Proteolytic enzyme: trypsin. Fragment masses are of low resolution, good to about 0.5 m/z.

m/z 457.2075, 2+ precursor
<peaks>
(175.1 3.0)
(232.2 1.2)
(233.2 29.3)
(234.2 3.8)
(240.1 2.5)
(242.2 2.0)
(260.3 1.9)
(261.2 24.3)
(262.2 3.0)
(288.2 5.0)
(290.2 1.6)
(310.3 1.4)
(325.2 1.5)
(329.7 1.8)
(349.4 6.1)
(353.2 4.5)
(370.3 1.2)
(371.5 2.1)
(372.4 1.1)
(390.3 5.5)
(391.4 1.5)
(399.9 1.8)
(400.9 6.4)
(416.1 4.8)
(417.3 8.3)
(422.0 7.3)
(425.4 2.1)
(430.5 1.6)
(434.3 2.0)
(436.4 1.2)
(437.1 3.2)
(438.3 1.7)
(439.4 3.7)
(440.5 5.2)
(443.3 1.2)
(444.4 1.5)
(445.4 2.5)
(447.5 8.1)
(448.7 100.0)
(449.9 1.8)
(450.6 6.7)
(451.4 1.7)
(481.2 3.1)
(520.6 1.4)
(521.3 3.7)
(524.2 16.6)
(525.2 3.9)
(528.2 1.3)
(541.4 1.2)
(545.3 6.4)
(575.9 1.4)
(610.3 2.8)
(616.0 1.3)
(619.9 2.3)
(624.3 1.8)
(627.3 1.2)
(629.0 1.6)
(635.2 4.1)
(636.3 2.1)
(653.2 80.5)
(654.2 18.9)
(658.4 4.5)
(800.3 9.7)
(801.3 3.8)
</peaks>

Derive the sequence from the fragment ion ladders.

Taking the precursor at m/z 457.2075 with its charge of 2+, we get a neutral mass of 912.400 Da.

Stepping through the y ions from the C-terminus, beginning from water plus a proton (19.018):
y1 175.1: +156.1 = R
y3 437.1: +262.0 = possibly D + F, or D + M(+15.99), or M + M, or V + Y
y4 524.2: +87.1 = S
y5 653.2: +129.0 = E
y6 800.3: +147.1 = F
Taking the last y ion from MH+ leaves 113.1 = L/I

b series, N-terminal end first, starting from the mass of a proton (1.007):
b2 261.2: +260.2 = possibly E + M, or F + L/I, or L/I + M(+15.99), or P + Y
b3 390.3: +129.1 = E

Partial sequence: LFES<gap 262.0>R. Leu and Ile weigh the same, so both are written L.

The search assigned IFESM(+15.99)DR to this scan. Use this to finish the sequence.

- M(+15.99)D: calculated 262.062, observed 262.0
The peptide's calculated mass is 912.401 Da.

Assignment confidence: 0.99
What each peak is: 175.1 (y1) | 437.1 (y3) | 524.2 (y4) | 653.2 (y5) | 800.3 (y6) | 261.2 (b2) | 390.3 (b3) | 635.2 (y5-H2O) | 233.2 (a2) | 391.4 (b3 isotope) | 525.2 (y4 isotope) | 654.2 (y5 isotope) | 801.3 (y6 isotope)